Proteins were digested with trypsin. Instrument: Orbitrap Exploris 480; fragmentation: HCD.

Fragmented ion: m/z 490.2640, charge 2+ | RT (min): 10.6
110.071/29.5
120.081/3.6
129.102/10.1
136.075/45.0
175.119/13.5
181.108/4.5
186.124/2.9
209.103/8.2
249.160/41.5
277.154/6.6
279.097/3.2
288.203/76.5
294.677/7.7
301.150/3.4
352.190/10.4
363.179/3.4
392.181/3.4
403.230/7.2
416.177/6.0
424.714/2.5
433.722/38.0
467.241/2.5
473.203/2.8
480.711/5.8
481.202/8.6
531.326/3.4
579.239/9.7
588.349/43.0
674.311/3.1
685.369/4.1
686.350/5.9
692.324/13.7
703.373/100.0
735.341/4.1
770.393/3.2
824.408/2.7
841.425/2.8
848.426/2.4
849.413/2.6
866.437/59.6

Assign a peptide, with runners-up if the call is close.
IYDGKDIR
Estimated probability: 0.99

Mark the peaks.
Y immonium = 136.075 | y1 = 175.119 | internal GK = 186.124 | a2 = 249.160 | b2 = 277.154 | internal YD = 279.097 | y2 = 288.203 | y5 2+ = 294.677 | internal DGK = 301.150 | y6 2+ = 352.190 | b3 = 392.181 | y3 = 403.230 | internal DGKD = 416.177 | y7-H2O 2+ = 424.714 | y7 2+ = 433.722 | y4 = 531.326 | y5 = 588.349 | b6-H2O = 674.311 | y6-H2O = 685.369 | y6-NH3 = 686.350 | b6 = 692.324 | y6 = 703.373 | y7-H2O = 848.426 | y7-NH3 = 849.413 | y7 = 866.437

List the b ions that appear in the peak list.
b2, b3 and b6.

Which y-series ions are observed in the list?
y1, y2, y3, y4, y5, y6 and y7.

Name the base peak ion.
The peak at m/z 703.373 is assigned to y6, which represents the last 6 residues (DGKDIR), charge 1+.